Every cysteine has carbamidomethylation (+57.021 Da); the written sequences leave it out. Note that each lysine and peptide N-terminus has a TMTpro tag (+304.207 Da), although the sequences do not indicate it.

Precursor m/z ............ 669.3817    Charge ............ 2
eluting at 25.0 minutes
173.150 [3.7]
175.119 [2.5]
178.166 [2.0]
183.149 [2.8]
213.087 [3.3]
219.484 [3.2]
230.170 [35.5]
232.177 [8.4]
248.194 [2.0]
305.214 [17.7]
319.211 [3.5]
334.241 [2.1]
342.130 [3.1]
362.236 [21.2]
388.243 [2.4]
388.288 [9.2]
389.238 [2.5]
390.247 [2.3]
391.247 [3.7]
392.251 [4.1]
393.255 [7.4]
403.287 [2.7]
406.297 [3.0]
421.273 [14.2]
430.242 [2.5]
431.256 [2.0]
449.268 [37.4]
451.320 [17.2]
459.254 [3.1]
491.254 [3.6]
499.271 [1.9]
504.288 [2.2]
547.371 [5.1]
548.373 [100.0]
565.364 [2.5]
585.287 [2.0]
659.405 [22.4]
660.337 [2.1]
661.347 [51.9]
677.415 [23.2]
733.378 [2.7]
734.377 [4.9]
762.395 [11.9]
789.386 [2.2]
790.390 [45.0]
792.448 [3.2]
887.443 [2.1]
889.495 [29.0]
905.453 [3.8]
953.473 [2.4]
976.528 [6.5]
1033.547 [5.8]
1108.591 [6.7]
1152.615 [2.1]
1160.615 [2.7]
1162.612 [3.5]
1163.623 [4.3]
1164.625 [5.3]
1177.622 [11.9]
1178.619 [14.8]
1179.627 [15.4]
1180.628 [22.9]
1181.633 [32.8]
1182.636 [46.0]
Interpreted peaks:
- 451.320: y1 +K
- 548.373: y2 +P
- 677.415: y3 +E
- 792.448: y4 +D
- 889.495: y5 +P
- 976.528: y6 +S
- 362.236: b1 +G
- 449.268: b2 +S
- 661.347: b4 +PD
- 790.390: b5 +E
- 887.443: b6 +P
- 659.405: y3-H2O
- 431.256: b2-H2O
- 334.241: a1
- 421.273: a2
- 762.395: a5
- 213.087: PD internal
- 342.130: PDE internal
- 305.214: intact tag
Leading candidate: GSPDEPK, very high, 99%
Chemical formula: C46[13C]14H98N10[15N]4O19 | Theoretical neutral mass: 1336.7484 Da | Precursor error: +0.4 ppm | Intensity explained: 57% | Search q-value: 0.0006 | Observed mass: 1336.749 Da | Stretches of unproven order: none

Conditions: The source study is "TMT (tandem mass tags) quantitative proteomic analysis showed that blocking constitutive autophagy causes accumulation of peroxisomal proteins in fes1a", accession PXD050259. Material from Arabidopsis thaliana was analysed. Sample details: material: seedlings; medium: MS solid medium. Protein digestion was performed with trypsin. Data were collected with HCD fragmentation on Q Exactive HF.